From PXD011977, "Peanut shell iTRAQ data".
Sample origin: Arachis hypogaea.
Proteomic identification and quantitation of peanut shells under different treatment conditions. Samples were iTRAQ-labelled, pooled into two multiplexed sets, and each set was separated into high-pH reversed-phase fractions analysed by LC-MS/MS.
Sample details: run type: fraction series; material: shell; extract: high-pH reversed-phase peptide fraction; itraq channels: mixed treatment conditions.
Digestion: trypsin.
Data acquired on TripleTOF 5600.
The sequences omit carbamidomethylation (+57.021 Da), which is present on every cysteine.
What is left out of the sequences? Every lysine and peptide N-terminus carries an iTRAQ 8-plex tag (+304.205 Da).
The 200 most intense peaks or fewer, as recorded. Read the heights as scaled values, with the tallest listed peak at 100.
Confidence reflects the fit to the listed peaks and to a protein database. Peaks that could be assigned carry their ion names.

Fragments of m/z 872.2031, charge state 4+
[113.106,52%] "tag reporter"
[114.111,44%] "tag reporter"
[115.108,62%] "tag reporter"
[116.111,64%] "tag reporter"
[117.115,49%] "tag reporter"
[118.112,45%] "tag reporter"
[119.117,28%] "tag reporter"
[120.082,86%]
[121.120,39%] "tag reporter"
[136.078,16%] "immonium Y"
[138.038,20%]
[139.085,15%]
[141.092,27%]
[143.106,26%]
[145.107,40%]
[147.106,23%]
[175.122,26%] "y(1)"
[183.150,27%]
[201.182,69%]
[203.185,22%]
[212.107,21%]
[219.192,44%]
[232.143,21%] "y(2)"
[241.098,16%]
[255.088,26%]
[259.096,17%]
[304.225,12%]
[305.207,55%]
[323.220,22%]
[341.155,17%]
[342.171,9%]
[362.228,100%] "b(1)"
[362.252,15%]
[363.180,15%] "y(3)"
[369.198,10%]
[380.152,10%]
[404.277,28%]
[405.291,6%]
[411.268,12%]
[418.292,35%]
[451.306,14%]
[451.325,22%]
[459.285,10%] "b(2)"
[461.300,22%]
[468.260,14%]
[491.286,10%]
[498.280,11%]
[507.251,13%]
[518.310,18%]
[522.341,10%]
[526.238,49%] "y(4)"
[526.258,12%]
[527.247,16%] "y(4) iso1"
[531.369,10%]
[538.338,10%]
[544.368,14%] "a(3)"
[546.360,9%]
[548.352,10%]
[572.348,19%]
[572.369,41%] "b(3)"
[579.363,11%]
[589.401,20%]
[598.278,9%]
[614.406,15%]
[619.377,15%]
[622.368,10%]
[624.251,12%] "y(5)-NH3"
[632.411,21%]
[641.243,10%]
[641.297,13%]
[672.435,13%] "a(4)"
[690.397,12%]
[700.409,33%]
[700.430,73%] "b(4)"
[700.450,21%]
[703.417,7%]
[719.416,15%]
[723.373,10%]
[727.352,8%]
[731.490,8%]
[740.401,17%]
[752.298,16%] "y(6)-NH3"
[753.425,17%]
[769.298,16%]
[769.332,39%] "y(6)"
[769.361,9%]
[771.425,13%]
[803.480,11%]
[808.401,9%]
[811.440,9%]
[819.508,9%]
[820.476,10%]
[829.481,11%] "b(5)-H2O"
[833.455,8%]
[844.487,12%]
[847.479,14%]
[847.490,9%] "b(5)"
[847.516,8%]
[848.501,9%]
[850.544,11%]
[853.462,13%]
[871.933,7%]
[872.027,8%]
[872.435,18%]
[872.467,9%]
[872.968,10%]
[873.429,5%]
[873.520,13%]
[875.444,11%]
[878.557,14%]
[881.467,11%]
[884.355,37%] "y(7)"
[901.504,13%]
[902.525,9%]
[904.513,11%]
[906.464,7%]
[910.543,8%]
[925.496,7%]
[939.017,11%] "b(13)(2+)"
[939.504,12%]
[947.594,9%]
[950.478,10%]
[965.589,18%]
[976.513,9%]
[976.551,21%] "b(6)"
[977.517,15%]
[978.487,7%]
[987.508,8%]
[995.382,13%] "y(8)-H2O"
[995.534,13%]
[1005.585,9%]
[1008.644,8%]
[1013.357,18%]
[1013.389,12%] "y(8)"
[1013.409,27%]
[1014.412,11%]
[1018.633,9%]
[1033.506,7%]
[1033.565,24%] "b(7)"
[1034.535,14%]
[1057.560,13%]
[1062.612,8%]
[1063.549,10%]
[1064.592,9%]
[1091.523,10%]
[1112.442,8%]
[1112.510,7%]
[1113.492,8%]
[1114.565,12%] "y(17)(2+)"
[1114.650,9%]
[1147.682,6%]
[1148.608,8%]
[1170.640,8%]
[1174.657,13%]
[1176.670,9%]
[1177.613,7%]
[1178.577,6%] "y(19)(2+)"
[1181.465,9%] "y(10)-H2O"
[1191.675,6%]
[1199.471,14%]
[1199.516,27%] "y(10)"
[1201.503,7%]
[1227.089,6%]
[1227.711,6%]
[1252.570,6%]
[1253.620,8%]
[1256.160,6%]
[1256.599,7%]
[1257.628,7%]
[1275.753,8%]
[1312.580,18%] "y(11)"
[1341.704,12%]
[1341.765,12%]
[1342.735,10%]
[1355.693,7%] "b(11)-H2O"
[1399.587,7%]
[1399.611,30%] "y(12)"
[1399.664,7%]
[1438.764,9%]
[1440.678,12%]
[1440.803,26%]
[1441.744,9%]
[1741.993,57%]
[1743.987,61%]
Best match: GPLQFEGPGADAKPISLSVEDQDYMGR (prob. 0.99)
Monoisotopic mass: 3484.7758 Da
Intensity explained: 34%
Cleavages seen: 20 of 26
Source protein: Pyrophosphate--fructose 6-phosphate 1-phosphotransferase subunit alpha (PFP-ALPHA, A0A444XAW9)
Protein positions: 574-600
Protein's organism: Arachis hypogaea
Measured neutral mass: 3484.783 Da
Cleavage: one end was not made by the enzyme
Order not fixed by the main ion series: G9-A10, D11-K13, P14-I15, S18-V19, Q22-D23